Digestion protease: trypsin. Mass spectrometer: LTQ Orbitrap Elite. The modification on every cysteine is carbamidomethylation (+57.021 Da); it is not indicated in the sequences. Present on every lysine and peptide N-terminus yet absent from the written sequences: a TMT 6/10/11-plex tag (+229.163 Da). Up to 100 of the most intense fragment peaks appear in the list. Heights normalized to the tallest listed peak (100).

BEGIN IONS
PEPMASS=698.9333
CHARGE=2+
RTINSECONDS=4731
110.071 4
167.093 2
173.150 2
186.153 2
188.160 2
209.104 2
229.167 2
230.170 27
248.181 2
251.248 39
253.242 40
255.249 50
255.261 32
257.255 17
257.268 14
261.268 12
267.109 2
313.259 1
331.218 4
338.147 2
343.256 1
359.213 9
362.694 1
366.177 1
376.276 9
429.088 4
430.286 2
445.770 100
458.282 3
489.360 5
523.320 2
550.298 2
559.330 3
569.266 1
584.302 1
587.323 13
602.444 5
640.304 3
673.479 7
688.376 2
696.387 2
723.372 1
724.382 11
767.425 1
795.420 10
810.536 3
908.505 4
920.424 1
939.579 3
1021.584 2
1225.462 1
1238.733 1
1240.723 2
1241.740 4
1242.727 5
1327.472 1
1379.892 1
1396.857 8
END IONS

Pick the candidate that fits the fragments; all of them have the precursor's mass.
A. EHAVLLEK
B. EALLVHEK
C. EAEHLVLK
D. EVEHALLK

Answer: D (EVEHALLK). Compare the matched b and y ions: 3 for A, 3 for B, 5 for C and 14 for D.

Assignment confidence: 99%
Peaks accounted for:
m/z 110.071: H immonium
m/z 230.170: intact tag
m/z 331.218: a1
m/z 359.213: b1
m/z 362.694: b4 2+
m/z 376.276: y1
m/z 430.286: a2
m/z 458.282: b2
m/z 489.360: y2
m/z 559.330: a3
m/z 587.323: b3
m/z 602.444: y3
m/z 673.479: y4
m/z 696.387: a4
m/z 724.382: b4
m/z 767.425: a5
m/z 795.420: b5
m/z 810.536: y5
m/z 908.505: b6
m/z 939.579: y6
m/z 1021.584: b7
m/z 1396.857: p